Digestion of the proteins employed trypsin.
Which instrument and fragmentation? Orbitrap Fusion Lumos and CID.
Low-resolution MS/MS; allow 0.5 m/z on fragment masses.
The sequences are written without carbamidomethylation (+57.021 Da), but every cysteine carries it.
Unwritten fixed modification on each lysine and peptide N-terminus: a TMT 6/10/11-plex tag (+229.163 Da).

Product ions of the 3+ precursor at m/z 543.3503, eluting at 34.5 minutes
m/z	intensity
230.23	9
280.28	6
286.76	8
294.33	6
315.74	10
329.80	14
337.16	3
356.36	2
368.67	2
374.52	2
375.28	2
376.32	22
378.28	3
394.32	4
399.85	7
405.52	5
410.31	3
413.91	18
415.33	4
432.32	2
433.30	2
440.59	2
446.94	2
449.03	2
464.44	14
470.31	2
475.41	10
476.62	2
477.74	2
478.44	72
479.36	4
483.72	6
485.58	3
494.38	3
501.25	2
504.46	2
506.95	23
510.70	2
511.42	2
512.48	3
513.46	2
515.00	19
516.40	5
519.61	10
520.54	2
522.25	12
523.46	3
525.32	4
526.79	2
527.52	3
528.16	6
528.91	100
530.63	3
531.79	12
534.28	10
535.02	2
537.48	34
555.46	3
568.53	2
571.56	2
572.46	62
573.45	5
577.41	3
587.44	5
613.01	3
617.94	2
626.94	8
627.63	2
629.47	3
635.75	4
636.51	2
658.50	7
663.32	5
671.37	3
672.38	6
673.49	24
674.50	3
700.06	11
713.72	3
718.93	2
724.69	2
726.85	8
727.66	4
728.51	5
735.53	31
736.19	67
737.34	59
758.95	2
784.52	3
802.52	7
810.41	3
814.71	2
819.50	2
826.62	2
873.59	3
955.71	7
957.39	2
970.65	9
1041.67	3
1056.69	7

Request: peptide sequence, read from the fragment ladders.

The neutral mass calculated from the precursor m/z 543.3503 and charge 3+ is 1627.029 Da.

y series (read from the C-terminus; start 19.018, water plus a proton):
y1 376.32: +357.30 = K(+229.16)
y2 475.41: +99.09 = V
y3 572.46: +97.05 = P
y4 673.49: +101.03 = T
y5 802.52: +129.03 = E
y6 873.59: +71.07 = A
y7 970.65: +97.06 = P
y8 1041.67: +71.02 = A
From the last y ion to the whole peptide (MH+): 586.37 = K(+229.16) with the terminal +229.16

From the N-terminus, the b series, with one proton (1.007) as its origin:
b1 587.44: +586.43 = K(+229.16) with the terminal +229.16
b2 658.50: +71.06 = A
b4 826.62: +168.12 = a gap (could be A + P, in either order)
b5 955.71: +129.09 = E
b6 1056.69: +100.98 = T
Spacing between the final b ion and MH+ minus water: 553.34 = a gap that this step does not resolve

The spectrum matches KAPAETPVK, whose calculated mass is 1627.028 Da.

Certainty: confident
Marked peaks: y1 at 376.32, y2 at 475.41, y3 at 572.46, y4 at 673.49, y5 at 802.52, y6 at 873.59, y7 at 970.65, y8 at 1041.67, b1 at 587.44, b2 at 658.50, b2^2 at 329.80, b4 at 826.62, b4^2 at 413.91, b5 at 955.71, b5^2 at 478.44, b6 at 1056.69, b6^2 at 528.91, b7^2 at 577.41, b8^2 at 626.94, y3-NH3 at 555.46, prec-H2O^3 at 537.48, y3 13C at 573.45, y4 13C at 674.50